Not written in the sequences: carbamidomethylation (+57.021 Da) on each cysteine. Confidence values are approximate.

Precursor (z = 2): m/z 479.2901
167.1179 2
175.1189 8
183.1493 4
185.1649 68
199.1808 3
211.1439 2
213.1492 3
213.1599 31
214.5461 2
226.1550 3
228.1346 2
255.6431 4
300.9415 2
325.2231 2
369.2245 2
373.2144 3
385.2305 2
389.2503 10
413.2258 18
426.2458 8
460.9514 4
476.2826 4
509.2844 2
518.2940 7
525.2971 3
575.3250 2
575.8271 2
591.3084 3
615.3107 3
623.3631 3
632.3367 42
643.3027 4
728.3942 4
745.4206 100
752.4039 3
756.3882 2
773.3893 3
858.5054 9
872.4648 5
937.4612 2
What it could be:
1. VIINEK[hydroxyisobutyryl]R (prob. 0.90)
Modified residues: hydroxyisobutyrylation on K6
Chemical formula: C42H76N12O13
Calculated monoisotopic mass: 956.5655 Da
Precursor mass error: +0.2 ppm
Explained intensity: 74%
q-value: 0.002
Order not shown by the fragments: none
Ions assigned:
167.1179 2 none
175.1189 8 y1
183.1493 4 none
185.1649 68 a2
199.1808 3 none
211.1439 2 none
213.1492 3 none
213.1599 31 b2
214.5461 2 none
226.1550 3 none
228.1346 2 int IN
255.6431 4 none
300.9415 2 none
325.2231 2 none
369.2245 2 none
373.2144 3 y5^2+
385.2305 2 none
389.2503 10 y2
413.2258 18 none
426.2458 8 none
460.9514 4 none
476.2826 4 none
509.2844 2 none
518.2940 7 y3
525.2971 3 none
575.3250 2 none
575.8271 2 none
591.3084 3 none
615.3107 3 y4-NH3
623.3631 3 none
632.3367 42 y4
643.3027 4 none
728.3942 4 y5-NH3
745.4206 100 y5
752.4039 3 none
756.3882 2 none
773.3893 3 none
858.5054 9 y6
872.4648 5 none
937.4612 2 none

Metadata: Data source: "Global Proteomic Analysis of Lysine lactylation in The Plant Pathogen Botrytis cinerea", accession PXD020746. Digested with trypsin. The mass spectrometer used was Q Exactive HF, with HCD as the fragmentation method.